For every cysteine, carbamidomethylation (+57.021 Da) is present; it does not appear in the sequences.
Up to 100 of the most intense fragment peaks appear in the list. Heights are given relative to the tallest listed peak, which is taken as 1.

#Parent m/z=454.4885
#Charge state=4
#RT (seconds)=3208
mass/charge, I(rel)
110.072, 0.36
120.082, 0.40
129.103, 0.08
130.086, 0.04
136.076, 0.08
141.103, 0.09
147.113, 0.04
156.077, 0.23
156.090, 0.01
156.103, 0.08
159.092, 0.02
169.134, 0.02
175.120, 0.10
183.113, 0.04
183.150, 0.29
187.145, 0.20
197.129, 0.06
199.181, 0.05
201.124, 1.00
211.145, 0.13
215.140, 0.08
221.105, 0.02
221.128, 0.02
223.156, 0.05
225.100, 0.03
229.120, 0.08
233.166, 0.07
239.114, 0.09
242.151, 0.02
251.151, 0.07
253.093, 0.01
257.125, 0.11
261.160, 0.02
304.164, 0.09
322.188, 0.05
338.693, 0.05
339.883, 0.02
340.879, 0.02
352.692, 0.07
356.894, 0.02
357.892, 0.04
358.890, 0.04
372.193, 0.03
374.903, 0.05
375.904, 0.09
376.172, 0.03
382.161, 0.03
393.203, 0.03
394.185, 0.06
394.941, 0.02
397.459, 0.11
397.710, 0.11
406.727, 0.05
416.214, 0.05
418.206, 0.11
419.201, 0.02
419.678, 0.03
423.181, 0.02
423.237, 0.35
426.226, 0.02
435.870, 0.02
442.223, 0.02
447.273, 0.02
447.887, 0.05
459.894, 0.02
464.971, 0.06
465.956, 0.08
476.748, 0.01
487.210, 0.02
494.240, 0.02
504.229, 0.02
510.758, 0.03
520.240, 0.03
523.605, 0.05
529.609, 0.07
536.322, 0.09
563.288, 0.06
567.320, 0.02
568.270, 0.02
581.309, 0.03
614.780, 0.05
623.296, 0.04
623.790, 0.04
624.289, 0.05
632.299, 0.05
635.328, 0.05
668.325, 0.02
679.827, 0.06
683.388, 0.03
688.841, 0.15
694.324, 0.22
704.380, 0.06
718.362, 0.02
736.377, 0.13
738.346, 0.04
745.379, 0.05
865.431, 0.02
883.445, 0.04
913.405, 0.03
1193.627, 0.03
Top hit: DIPLLQDHFTLQHTH (very strong)
Theoretical neutral mass: 1813.9111 Da; Matched intensity: 57%; From protein: Disintegrin and metalloproteinase domain-containing protein 21 (ADAM21, Q9UKJ8); Protein positions: 570-584; Neutral mass: 1813.925 Da; Stretches of unproven order: D1-I2, L11-Q12
Interpreted peaks:
a2 201.124
F immonium 120.082
H immonium 110.072
internal-IP-CO 183.150
y1 156.077
internal-TL-CO 187.145
y11++ 688.841
internal-IP 211.145
y6 736.377
y13++++ 397.459
y13++++ 13C 397.710
y2 257.125
y2-H2O 239.114
b2 229.120
internal-TL 215.140
y13+++ 529.609
y3 394.185
internal-TL-H2O 197.129
internal-PLLQDH 704.380
y12++ 745.379
y5 635.328
y10-NH3++ 13C 624.289
y10++ 632.299
y7 883.445
y10-NH3++ 623.790
y10-H2O++ 623.296
y3-H2O 376.172
y8++ 510.758
internal-DH-CO 225.100
y6-H2O 718.362
y9++ 568.270
y4-H2O 504.229
y7++ 442.223
internal-LQDH 494.240
internal-LQ 242.151
y7-H2O 865.431
internal-DH 253.093

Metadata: Source organism: Homo sapiens. Peptide fragmentation: HCD.